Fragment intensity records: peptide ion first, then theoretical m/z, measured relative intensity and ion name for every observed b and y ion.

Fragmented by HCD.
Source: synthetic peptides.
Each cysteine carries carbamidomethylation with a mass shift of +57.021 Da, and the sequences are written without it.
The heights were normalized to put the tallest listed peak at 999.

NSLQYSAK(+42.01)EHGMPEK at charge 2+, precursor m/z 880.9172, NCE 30
147.113 150 y1+
202.082 480 b2+
315.166 699 b3+
373.208 999 y3+
443.225 260 b4+
504.249 70 y4+
561.270 300 y5+
606.288 80 b5+
659.808 70 y11++
693.320 50 b6+
698.329 300 y6+
723.838 170 y12++
780.380 180 y13++
827.372 170 y7+
997.477 210 y8+
1068.514 280 y9+
1155.546 819 y10+
1318.610 659 y11+
1388.626 230 b12+
1446.668 160 y12+

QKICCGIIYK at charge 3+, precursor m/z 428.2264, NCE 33
147.113 759 y1+
212.134 40 y3++
257.161 30 b2+
265.641 20 b4++
310.176 999 y2+
370.245 90 b3+
374.167 20 b6++
377.202 10 y6++
423.260 529 y3+
530.276 140 b4+
536.344 110 y4+
577.807 30 y9++
593.366 270 y5+
747.328 30 b6+
753.396 120 y6+
913.427 110 y7+
1026.511 30 y8+

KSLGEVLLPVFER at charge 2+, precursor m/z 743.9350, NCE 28
175.119 190 y1+
216.134 180 b2+
304.162 20 y2+
329.218 170 b3+
386.240 90 b4+
451.230 60 y3+
469.289 10 b9++
515.282 260 b5+
550.298 10 y4+
614.351 350 b6+
647.351 999 y5+
679.888 20 y12++
727.435 280 b7+
760.435 599 y6+
840.519 390 b8+
873.519 699 y7+
972.588 410 y8+
1036.640 40 b10+
1101.630 150 y9+
1158.652 390 y10+
1271.736 240 y11+
1312.751 30 b12+
1358.768 270 y12+

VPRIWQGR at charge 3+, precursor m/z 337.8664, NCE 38
175.119 999 y1+
197.128 30 b2+
232.140 150 y2+
353.230 40 b3+
360.199 150 y3+
408.235 90 y6++
456.762 420 y7++
546.278 290 y4+
659.362 340 y5+

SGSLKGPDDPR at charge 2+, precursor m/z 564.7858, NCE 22
272.172 999 y2+
345.177 10 b4+
473.272 20 b5+
656.300 40 y6+
742.373 10 b8+
857.400 749 b9+

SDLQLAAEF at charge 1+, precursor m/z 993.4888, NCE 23
316.150 40 b3+
366.166 10 y3+
437.203 20 y4+
444.209 210 b4+
550.287 180 y5+
557.293 480 b5+
628.330 809 b6+
678.346 60 y6+
699.367 949 b7+
791.430 30 y7+
828.410 999 b8+

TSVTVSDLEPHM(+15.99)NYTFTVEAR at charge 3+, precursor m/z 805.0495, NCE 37
175.119 370 y1+
189.087 999 b2+
246.156 925 y2+
288.155 469 b3+
375.199 197 y3+
389.203 308 b4+
474.267 173 y4+
488.271 49 b5+
575.315 308 y5+
692.819 567 y11++
722.383 370 y6+
741.346 740 y12++
823.431 542 y7+
862.409 62 y14++
919.917 37 b16++
932.457 49 b9+
963.439 86 y16++
986.494 382 y8+
1063.497 62 y18++
1084.496 74 b19++
1100.537 888 y9+
1156.547 74 y20++
1166.569 37 b11+
1247.573 321 y10+
1384.631 74 y11+
1481.684 210 y12+

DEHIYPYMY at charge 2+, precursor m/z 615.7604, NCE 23
182.081 769 y1+
313.122 400 y2+
378.172 90 b6++
382.136 60 b3+
459.703 80 b7++
476.185 10 y3+
495.220 230 b4+
525.224 190 b8++
573.238 150 y4+
658.283 460 b5+
736.301 10 y5+
755.336 80 b6+
918.399 999 b7+
1049.440 609 b8+

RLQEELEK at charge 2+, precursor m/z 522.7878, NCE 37
147.113 300 y1+
270.192 60 b2+
276.155 100 y2+
389.239 50 y3+
398.251 100 b3+
518.282 30 y4+
527.294 310 b4+
656.336 999 b5+
769.420 420 b6+
775.383 20 y6+
898.463 320 b7+

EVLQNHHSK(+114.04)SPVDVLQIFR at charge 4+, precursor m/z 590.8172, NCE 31
175.119 110 y1+
229.118 70 b2+
282.169 20 y4++
322.187 170 y2+
338.711 70 y5++
342.202 20 b3+
435.271 430 y3+
529.262 40 b13+++
562.285 40 b14+++
563.330 999 y4+
594.299 20 b9++
637.815 50 b10++
676.414 370 y5+
686.342 20 b11++
711.383 20 y17+++
721.363 10 b6+
729.383 50 b18+++
735.876 120 b12++
775.482 40 y6+
793.390 450 b13++
842.924 390 b14++
858.422 20 b7+
890.509 160 y7+
899.466 70 b15++
963.495 30 b16++
1187.592 20 b9+

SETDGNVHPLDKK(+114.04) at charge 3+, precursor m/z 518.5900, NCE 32
217.082 549 b2+
261.156 210 y1+
318.130 30 b3+
357.711 110 y5++
389.251 120 y2+
426.240 120 y6++
469.204 30 b9++
475.775 20 y7++
504.278 140 y3+
532.796 90 y8++
561.307 370 y9++
617.362 80 y4+
618.820 310 y10++
669.344 879 y11++
714.414 999 y5+
733.865 20 y12++
851.473 260 y6+
950.542 40 y7+
1121.606 20 y9+